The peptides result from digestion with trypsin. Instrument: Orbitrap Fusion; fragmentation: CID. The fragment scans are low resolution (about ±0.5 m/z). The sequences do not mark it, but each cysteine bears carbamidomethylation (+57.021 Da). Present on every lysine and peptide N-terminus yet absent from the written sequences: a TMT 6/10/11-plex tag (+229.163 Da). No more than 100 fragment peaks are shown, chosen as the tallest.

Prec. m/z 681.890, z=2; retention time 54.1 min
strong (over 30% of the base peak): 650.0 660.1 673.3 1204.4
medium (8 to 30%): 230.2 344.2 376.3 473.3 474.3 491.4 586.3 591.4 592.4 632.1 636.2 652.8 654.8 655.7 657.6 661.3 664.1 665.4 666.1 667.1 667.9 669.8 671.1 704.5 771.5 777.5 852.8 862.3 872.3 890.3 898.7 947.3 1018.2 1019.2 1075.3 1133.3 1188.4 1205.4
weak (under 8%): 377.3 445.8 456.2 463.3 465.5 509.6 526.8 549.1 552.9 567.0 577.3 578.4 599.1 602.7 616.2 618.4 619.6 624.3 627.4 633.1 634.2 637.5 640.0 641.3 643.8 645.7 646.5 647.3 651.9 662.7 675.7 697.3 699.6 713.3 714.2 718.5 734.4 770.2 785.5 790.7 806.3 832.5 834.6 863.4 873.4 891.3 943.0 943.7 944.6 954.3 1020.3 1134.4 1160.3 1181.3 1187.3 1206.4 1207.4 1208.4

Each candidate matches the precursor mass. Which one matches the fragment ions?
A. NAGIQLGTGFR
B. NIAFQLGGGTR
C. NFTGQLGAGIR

The answer is C. Count the b and y ions that match: 8 for A, 4 for B and 15 for C.

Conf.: confident, 99%
Labelled peaks:
b1: 344.2
y5-NH3: 456.2
a2: 463.3
y5 or b2-H2O: 473.3
b2: 491.4
y6: 586.3
b4-NH3: 632.1
b4-NH3 iso1: 633.1
prec-H2O^2: 673.3
y8: 771.5
b5: 777.5
y9 or b6-H2O: 872.3